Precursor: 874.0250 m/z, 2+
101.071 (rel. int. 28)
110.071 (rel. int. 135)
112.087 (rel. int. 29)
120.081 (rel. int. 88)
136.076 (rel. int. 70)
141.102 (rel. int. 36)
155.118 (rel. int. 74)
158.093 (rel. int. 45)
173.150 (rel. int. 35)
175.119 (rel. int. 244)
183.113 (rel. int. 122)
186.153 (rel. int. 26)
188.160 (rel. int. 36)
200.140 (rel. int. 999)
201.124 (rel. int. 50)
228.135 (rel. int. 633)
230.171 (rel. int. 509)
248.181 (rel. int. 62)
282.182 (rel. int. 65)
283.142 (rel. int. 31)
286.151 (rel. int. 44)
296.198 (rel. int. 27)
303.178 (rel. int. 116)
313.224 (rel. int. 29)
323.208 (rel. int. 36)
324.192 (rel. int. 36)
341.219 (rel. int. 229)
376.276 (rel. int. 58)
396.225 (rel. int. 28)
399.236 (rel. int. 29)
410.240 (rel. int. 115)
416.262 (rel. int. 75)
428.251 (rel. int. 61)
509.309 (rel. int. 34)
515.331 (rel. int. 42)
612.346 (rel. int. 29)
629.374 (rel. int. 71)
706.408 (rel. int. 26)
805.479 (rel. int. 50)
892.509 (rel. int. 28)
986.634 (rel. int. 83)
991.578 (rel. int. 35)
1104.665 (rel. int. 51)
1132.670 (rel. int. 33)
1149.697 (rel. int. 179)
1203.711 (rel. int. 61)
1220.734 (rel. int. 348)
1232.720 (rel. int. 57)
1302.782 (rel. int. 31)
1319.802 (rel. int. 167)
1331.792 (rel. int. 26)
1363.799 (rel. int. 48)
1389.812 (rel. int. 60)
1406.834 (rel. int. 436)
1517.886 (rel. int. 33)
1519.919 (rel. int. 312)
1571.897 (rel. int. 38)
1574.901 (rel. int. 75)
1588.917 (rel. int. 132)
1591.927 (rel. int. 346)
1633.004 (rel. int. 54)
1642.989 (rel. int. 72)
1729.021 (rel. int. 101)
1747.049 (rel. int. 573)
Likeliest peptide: NLLSVAYK(tmt)NVIGAR [confident]
Modified residues: a TMT 6/10/11-plex tag on K8; Chemical formula: C76[13C]4H136N21[15N]O21; Theoretical neutral mass: 1746.0355 Da; Error: -0.0 ppm; Source protein: 14-3-3 protein epsilon (YWHAE, P62258); Organism: Homo sapiens; Order not fixed by the main ion series: G12-A13
Matched peaks:
- 112.087: imm R-NH3
- 136.076: imm Y
- 158.093: y1-NH3
- 175.119: y1
- 183.113: internal-LS-H2O
- 200.140: a2
- 201.124: internal-LS
- 228.135: b2
- 230.171: tag ion
- 286.151: y3-NH3
- 303.178: y3
- 313.224: a3
- 323.208: b3-H2O
- 324.192: b3-NH3
- 341.219: b3
- 399.236: y4-NH3
- 410.240: b4-H2O
- 416.262: y4
- 428.251: b4
- 509.309: b5-H2O
- 515.331: y5
- 612.346: y6-NH3
- 629.374: y6
- 706.408: internal-AYK(tmt)N
- 986.634: y7
- 1132.670: y8-NH3
- 1149.697: y8
- 1203.711: y9-NH3
- 1220.734: y9
- 1232.720: b9
- 1302.782: y10-NH3
- 1319.802: y10
- 1331.792: b10
- 1389.812: y11-NH3
- 1406.834: y11
- 1519.919: y12
- 1633.004: y13
- 1747.049: parent

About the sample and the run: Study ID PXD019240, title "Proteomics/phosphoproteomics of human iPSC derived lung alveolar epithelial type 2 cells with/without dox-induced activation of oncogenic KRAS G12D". Derived from Homo sapiens. Protease for the digest: trypsin. The instrument was Q Exactive HF-X. Charge deconvolution was applied to those fragments whose charge was readable.